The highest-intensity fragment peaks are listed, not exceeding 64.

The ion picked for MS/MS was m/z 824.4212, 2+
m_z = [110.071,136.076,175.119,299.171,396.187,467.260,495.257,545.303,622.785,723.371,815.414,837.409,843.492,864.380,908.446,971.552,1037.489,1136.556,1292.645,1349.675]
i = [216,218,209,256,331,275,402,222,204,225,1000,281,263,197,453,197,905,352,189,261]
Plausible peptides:
* QGLGGVVEAYEEVAAR (prob. 0.99)
Modified residues: none
Chemical formula: C71H114N20O25
Explained intensity: 80%
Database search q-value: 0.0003
Measured neutral mass: 1646.828 Da
Peaks accounted for: 136.076 is Y immonium; 175.119 is y1+; 299.171 is b3+; 396.187 is b5-NH3+; 495.257 is b6-NH3+; 545.303 is y5+; 723.371 is b8-NH3+; 815.414 is precursor-H2O++; 837.409 is y7+; 908.446 is y8+; 1037.489 is y9+; 1136.556 is y10+; 1292.645 is y12+; 1349.675 is y13+

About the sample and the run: Sample details: material: biological traces on historical clothing; extract: SDS-PAGE single band, trypsin digest. The proteins were cleaved with trypsin. MS instrument: Orbitrap Astral.